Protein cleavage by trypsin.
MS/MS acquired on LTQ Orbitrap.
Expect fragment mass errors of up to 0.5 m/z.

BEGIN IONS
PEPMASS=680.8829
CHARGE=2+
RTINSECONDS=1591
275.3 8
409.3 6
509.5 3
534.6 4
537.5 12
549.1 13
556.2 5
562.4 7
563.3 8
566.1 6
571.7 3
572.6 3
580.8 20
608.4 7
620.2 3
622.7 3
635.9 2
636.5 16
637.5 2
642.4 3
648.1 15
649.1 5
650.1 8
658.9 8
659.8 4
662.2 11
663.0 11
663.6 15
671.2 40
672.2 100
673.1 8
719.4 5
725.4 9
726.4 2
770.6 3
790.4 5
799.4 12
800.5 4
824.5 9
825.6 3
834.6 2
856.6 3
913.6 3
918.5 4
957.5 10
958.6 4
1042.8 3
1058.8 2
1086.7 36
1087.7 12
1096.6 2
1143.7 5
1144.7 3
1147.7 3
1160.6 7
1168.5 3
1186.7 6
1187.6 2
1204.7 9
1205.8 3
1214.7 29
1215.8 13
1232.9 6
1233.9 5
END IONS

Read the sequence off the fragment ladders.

Precursor record: m/z 680.8829 | charge 2+ | neutral mass 1359.751 Da.

Beginning at water plus a proton (19.018), read the y ions from the C-terminus:
y? 275.3: +256.3 = maybe K/Q + K/Q
y? 562.4: +287.1 = a gap, perhaps M + R, or T + W
y? 725.4: +163.0 = Y
y? 824.5: +99.1 = V
y? 1147.7: +323.2 = a gap, perhaps C(+57.02) + Y, or H + W
y? 1204.7: +57.0 = G
From the last y ion up to MH+: 156.1 = R

For the b series, read from the N-terminus and start from a proton (1.007):
b? 537.5: +536.5 = a gap, left open
b? 636.5: +99.0 = V
b? 799.4: +162.9 = Y
b? 856.6: +57.2 = G
b? 957.5: +100.9 = T
b? 1086.7: +129.2 = E
b? 1143.7: +57.0 = G
b? 1214.7: +71.0 = A
MH+ minus water minus the last b ion: 128.0 = K/Q

Combined: RG(323.2 Da)VYGTEGA(K/Q). These steps give only the mass of each gap.

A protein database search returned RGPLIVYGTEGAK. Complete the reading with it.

- PLI: calculated 323.221, observed 323.2
Total: 1359.751 Da calculated, 1359.751 Da from the precursor.

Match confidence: 99%
What each peak is: [(275.3, "y(3)"), (509.5, "a(5)"), (537.5, "b(5)"), (562.4, "y(6)"), (636.5, "b(6)"), (637.5, "b(6) 13C"), (672.2, "p-18^2"), (725.4, "y(7)"), (726.4, "y(7) 13C"), (799.4, "b(7)"), (800.5, "b(7) 13C"), (824.5, "y(8)"), (825.6, "y(8) 13C"), (856.6, "b(8)"), (957.5, "b(9)"), (958.6, "b(9) 13C"), (1086.7, "b(10)"), (1087.7, "b(10) 13C"), (1143.7, "b(11)"), (1144.7, "b(11) 13C"), (1147.7, "y(11)"), (1204.7, "y(12)"), (1205.8, "y(12) 13C"), (1214.7, "b(12)"), (1215.8, "b(12) 13C")]